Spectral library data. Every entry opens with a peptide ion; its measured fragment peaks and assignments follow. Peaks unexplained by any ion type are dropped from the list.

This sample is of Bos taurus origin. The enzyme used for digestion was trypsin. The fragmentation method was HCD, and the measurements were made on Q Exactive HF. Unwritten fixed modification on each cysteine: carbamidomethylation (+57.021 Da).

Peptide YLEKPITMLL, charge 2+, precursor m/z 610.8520
- 132.1022 | 225 <y1>
- 136.0758 | 892 <Y immonium>
- 245.1857 | 619 <y2>
- 249.1596 | 1000 <a2>
- 277.1552 | 294 <b2>
- 294.1808 | 131 <int. PIT-H2O>
- 312.1923 | 286 <int. PIT>
- 406.1951 | 159 <b3>
- 443.2304 | 320 <int. PITM>
- 534.2944 | 154 <b4>
- 744.4255 | 175 <b6>
- 827.4636 | 498 <b7-H2O>
- 845.4744 | 677 <b7>
- 958.5043 | 206 <b8-H2O>
- 976.5164 | 806 <b8>
ID confidence: very high, 99%

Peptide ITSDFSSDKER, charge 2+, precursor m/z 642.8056
- 120.0808 | 125 <F immonium>
- 175.1187 | 1000 <y1>
- 187.1436 | 394 <a2>
- 197.1297 | 235 <b2-H2O>
- 215.1413 | 218 <b2>
- 432.2575 | 189 <y3>
- 434.7145 | 126 <y7(2+)>
- 535.7470 | 151 <y9(2+)>
- 586.2701 | 357 <y10(2+)>
- 634.3141 | 237 <y5>
- 721.3427 | 413 <y6>
- 868.4153 | 340 <y7>
- 983.4385 | 307 <y8>
- 1070.4722 | 736 <y9>
- 1171.5217 | 275 <y10>
ID confidence: very high, 99%